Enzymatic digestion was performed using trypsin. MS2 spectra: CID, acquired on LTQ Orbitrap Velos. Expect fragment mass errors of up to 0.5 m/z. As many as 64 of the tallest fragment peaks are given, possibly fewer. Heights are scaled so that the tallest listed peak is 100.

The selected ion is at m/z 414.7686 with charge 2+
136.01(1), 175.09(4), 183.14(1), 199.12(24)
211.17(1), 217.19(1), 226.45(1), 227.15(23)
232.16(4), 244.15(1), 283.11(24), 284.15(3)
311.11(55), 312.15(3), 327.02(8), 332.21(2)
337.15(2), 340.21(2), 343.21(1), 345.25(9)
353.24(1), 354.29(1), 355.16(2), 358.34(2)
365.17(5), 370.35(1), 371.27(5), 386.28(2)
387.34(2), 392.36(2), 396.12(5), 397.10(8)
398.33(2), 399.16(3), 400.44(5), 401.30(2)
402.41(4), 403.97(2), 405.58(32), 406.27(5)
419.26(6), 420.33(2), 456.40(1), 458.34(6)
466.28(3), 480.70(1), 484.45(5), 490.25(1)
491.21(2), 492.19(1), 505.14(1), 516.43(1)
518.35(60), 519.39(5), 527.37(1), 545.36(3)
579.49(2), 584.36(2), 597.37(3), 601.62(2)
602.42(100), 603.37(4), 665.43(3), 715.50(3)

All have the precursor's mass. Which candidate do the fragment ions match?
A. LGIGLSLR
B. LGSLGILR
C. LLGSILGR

Choose C, LLGSILGR. In terms of matched b and y ions, the counts are 5 for A, 6 for B and 13 for C.

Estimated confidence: 99%
Annotation:
* 602.42 = y6
* 405.58 = prec-H2O++
* 199.12 = a2
* 227.15 = b2
* 345.25 = y3
* 458.34 = y4
* 484.45 = b5
* 371.27 = b4
* 175.09 = y1
* 232.16 = y2
* 603.37 = y6 iso1
* 545.36 = y5
* 715.50 = y7
* 466.28 = b5-H2O
* 597.37 = b6
* 579.49 = b6-H2O